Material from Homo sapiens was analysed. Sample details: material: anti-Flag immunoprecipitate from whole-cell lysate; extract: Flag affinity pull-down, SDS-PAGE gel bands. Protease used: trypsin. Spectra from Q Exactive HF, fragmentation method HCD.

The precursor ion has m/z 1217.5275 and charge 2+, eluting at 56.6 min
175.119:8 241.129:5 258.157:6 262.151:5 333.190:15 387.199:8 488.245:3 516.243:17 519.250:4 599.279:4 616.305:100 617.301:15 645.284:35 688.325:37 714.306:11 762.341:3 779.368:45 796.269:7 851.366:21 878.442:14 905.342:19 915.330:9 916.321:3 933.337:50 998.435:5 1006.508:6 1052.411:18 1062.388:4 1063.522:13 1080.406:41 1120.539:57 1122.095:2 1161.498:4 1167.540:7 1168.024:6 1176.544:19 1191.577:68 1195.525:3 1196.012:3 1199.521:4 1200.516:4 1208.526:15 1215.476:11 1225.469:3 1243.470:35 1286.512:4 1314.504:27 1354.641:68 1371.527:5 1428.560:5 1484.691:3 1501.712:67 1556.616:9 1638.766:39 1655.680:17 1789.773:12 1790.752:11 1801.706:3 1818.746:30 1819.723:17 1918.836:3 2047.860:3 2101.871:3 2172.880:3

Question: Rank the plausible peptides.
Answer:
  TREEEC(triox)HFYAGGQVYPGEASR (fairly high, 90%)

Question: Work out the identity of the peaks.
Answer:
ion	m/z
y1	175.119
y2	262.151
y3	333.190
y5	519.250
y6	616.305
y7	779.368
y8	878.442
y9	1006.508
y10	1063.522
y11	1120.539
y12	1191.577
y13	1354.641
y14	1501.712
y15	1638.766
y16	1789.773
y18	2047.860
b2	258.157
b3	387.199
b4	516.243
b5	645.284
b6	796.269
b7	933.337
b8	1080.406
b9	1243.470
b10	1314.504
b11	1371.527
b12	1428.560
b13	1556.616
b14	1655.680
b15	1818.746
b18	2101.871
b19	2172.880
y6-NH3	599.279
y7-NH3	762.341
y14-NH3	1484.691
b2-NH3	241.129
b7-H2O	915.330
b7-NH3	916.321
b8-H2O	1062.388
b9-H2O	1225.469
b15-NH3	1801.706
a4	488.245
a7	905.342
a8	1052.411
a9	1215.476
a10	1286.512
a15	1790.752
parent-H2O^2	1208.526